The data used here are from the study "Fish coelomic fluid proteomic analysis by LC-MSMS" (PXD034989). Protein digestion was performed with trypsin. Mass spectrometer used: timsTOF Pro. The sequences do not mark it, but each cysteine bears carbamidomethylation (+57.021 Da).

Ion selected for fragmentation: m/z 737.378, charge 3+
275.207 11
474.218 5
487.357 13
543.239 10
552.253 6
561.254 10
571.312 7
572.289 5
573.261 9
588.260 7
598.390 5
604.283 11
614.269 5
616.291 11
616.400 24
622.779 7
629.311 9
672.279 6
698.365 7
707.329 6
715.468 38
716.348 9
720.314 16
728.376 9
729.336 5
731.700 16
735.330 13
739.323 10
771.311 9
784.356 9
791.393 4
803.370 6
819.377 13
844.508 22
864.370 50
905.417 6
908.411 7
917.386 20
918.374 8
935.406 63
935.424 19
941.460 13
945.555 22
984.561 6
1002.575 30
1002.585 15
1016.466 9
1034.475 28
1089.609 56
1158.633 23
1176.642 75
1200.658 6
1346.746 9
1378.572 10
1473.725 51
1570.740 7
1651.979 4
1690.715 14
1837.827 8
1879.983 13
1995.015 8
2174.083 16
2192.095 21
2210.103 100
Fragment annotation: 2210.103 is prec | 1176.642 is y11 | 935.406 is b8 | 1089.609 is y10 | 864.370 is b7 | 715.468 is y6 | 1034.475 is b9 | 616.400 is y5 | 1158.633 is y11-H2O | 844.508 is y7 | 945.555 is y8 | 731.700 is prec-NH3+++ | 1002.585 is y9 | 487.357 is y4 | 1879.983 is y17 | 735.330 is b6 | 275.207 is y2 | 561.254 is b10++ | 739.323 is b14-H2O++ | 1346.746 is y13 | 1016.466 is b9-H2O | 918.374 is b8-NH3 | 1995.015 is y18 | 588.260 is b5 | 984.561 is y9-H2O | 707.329 is a6 | 552.253 is b10-H2O++ | 474.218 is int TDKE | 598.390 is y5-H2O
Likeliest peptide: NTDKEFEAVSSGTEVELVKK
How sure: confident, 99%
Other contenders: none close
Explained intensity: 63% | Bonds covered: 15 of 19 | Observed mass: 2209.112 Da